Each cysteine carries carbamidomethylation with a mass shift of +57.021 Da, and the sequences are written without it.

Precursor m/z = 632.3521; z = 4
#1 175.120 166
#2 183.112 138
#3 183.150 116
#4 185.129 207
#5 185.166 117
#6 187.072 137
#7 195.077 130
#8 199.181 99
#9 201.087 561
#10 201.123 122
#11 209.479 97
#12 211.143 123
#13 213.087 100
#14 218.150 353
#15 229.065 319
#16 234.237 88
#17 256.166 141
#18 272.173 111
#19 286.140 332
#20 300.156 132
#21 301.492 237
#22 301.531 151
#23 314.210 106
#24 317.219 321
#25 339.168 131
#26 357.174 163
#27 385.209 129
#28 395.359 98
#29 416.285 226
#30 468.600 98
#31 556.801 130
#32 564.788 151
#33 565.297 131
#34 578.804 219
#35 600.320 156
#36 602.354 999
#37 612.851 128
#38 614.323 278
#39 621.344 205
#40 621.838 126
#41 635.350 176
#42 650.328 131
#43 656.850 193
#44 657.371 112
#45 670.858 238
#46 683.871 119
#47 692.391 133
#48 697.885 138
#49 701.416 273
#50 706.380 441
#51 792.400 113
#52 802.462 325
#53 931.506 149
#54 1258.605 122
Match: AEVTRKDADAVLAALAETVGEVVAK, 0.99
Calculated monoisotopic mass: 2525.3701 Da
Matched intensity: 55%
Protein match: HU family DNA-binding protein (OGH68_13450, A0ABY6I5X0)
Residues: 14-38
Species: Streptomyces peucetius
Residues the ladder does not order: A1-E2, T4-R5, K6-V11, L15-A16, G20-E21, A24-K25
Assigned peaks:
#1 175.120 166 unassigned
#2 183.112 138 unassigned
#3 183.150 116 unassigned
#4 185.129 207 int LA
#5 185.166 117 unassigned
#6 187.072 137 int DA
#7 195.077 130 unassigned
#8 199.181 99 unassigned
#9 201.087 561 b2
#10 201.123 122 y2-NH3
#11 209.479 97 unassigned
#12 211.143 123 unassigned
#13 213.087 100 unassigned
#14 218.150 353 y2
#15 229.065 319 unassigned
#16 234.237 88 unassigned
#17 256.166 141 int LAA
#18 272.173 111 unassigned
#19 286.140 332 int DAV
#20 300.156 132 b3
#21 301.492 237 unassigned
#22 301.531 151 unassigned
#23 314.210 106 unassigned
#24 317.219 321 y3
#25 339.168 131 unassigned
#26 357.174 163 int ADAV
#27 385.209 129 int ALAE
#28 395.359 98 unassigned
#29 416.285 226 y4
#30 468.600 98 unassigned
#31 556.801 130 unassigned
#32 564.788 151 unassigned
#33 565.297 131 unassigned
#34 578.804 219 b11^2
#35 600.320 156 unassigned
#36 602.354 999 y6
#37 612.851 128 unassigned
#38 614.323 278 unassigned
#39 621.344 205 unassigned
#40 621.838 126 unassigned
#41 635.350 176 b12^2
#42 650.328 131 unassigned
#43 656.850 193 unassigned
#44 657.371 112 y20^3
#45 670.858 238 b13^2
#46 683.871 119 unassigned
#47 692.391 133 unassigned
#48 697.885 138 unassigned
#49 701.416 273 y7
#50 706.380 441 b14^2
#51 792.400 113 unassigned
#52 802.462 325 y8
#53 931.506 149 y9
#54 1258.605 122 unassigned

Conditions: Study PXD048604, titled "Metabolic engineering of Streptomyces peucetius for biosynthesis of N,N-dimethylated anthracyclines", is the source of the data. The sample was prepared from Streptomyces peucetius subsp. caesius. The proteins underwent trypsin digestion. Acquisition details: instrument Q Exactive HF, fragmentation HCD.